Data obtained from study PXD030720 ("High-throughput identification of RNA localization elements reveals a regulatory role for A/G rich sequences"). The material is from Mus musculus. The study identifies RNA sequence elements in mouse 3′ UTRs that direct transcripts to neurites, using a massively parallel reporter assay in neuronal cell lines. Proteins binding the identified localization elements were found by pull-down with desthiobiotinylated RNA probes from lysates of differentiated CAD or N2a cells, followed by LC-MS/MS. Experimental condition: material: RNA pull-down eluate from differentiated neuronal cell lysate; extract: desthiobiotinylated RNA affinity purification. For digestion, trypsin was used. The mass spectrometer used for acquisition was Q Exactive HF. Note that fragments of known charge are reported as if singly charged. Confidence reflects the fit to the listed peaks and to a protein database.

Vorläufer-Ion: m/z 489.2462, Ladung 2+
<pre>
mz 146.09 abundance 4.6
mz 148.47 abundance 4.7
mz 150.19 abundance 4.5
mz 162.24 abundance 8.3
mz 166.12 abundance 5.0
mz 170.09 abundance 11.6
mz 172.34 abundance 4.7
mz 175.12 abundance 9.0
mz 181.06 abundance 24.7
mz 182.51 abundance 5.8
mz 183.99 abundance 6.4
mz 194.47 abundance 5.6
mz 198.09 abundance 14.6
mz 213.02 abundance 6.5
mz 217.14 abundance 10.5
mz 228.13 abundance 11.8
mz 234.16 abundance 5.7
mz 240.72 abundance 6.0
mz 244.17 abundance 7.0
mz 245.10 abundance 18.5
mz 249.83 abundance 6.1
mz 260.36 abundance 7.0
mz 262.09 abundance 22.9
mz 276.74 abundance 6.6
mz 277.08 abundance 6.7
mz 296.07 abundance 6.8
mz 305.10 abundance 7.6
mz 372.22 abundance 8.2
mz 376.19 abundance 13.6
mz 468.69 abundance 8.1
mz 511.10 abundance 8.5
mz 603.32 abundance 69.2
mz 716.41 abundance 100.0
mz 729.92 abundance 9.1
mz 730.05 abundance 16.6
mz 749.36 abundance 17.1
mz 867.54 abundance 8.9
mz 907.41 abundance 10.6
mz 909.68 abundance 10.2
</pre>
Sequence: NM(+15.99)ININSR (prob. 98%)
Calculated mass: 976.4760 Da
Precursor mass error: +1.9 ppm
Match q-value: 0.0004
From protein: Arginine--tRNA ligase, cytoplasmic (Rars1, Q9D0I9)
Residues: 72-79
Observed mass: 976.478 Da
Residues the ladder does not order: N1-M2, N4-I5, N6-S7
Fragment matches:
  175.12 y1 +R
  376.19 y3 +NS
  603.32 y5 +NI
  716.41 y6 +I
  262.09 b2 +NM(+15.99)
  198.09 b2-CH4SO
  228.13 int IN